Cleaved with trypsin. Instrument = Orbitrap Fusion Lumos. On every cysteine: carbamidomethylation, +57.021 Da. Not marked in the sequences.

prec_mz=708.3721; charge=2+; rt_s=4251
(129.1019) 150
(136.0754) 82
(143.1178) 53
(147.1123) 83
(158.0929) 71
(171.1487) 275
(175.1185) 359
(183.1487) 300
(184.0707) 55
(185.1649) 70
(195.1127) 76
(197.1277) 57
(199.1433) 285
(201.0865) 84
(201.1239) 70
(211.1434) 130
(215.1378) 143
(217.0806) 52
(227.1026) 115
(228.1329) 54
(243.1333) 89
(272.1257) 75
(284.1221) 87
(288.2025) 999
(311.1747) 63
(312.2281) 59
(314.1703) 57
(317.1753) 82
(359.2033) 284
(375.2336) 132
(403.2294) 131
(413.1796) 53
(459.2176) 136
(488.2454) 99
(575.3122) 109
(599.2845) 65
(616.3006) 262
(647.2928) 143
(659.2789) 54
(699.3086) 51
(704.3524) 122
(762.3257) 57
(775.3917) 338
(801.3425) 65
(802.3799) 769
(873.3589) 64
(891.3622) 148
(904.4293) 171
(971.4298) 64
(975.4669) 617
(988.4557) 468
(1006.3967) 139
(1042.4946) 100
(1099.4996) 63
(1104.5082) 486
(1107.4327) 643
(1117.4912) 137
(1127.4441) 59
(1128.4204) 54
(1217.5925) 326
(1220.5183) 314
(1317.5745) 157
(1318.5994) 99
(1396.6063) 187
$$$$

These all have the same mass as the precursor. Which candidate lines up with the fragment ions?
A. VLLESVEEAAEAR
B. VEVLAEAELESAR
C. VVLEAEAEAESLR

Best fit: C

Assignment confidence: almost certain
Explained peaks:
158.09 → y1-NH3
171.15 → a2
175.12 → y1
199.14 → b2
288.20 → y2
312.23 → b3
314.17 → internal LEA
375.23 → y3
488.25 → y9^2
575.31 → y5
704.35 → y6
775.39 → y7
904.43 → y8
975.47 → y9
1104.51 → y10
1217.59 → y11
Probably co-isolated: GSGPEWWQEPSR/2 at m/z 708.32, with y3 359.20, y5 616.30, y6 802.38, y7 988.46